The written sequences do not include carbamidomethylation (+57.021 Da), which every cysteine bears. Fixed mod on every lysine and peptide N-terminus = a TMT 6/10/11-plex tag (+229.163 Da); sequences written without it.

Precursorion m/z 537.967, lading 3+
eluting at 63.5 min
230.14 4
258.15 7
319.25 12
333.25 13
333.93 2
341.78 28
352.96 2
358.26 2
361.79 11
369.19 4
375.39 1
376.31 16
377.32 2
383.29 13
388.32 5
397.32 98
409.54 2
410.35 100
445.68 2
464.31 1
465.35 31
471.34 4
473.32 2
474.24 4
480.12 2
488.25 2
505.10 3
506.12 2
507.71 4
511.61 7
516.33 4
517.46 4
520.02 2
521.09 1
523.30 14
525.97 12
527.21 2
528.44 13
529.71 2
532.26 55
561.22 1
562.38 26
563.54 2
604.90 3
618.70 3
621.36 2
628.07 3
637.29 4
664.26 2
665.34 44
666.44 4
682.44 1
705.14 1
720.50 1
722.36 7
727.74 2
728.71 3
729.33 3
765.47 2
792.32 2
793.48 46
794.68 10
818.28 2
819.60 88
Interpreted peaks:
- 376.31: y1 +K
- 562.38: y2 +W
- 722.36: y3 +C
- 361.79: y3²⁺
- 819.60: y4 +P
- 410.35: y4²⁺
- 474.24: y5²⁺ +Q
- 628.07: y8²⁺ +LGH
- 471.34: b2 +QL
- 528.44: b3 +G
- 665.34: b4 +H
- 333.25: b4²⁺
- 793.48: b5 +Q
- 397.32: b5²⁺
- 525.97: b7²⁺ +PC
- 532.26: parent-H2O³⁺
- 377.32: y1 M+1
- 563.54: y2 M+1
- 666.44: b4 M+1
Rank 1: QLGHQPCWK - very high
Elemental formula: C67[13C]8H116N18[15N]2O17S; Theoretical neutral mass: 1610.8757 Da; Bond coverage: 8 of 8; From protein: NAD(+) synthase (glutamine-hydrolyzing) (PAPYR_5940, A0ABQ8UGK2); Location: 476-484; Taxon: Paratrimastix pyriformis; Stretches of unproven order: none

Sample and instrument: Biological source: Paratrimastix pyriformis. Recorded for this sample: material: cells; tmt channels: differential centrifugation subcellular fractions (LOPIT). The enzyme used for digestion was trypsin. Recorded with CID fragmentation (instrument: Orbitrap Fusion). Fragment tolerance: 0.5 m/z.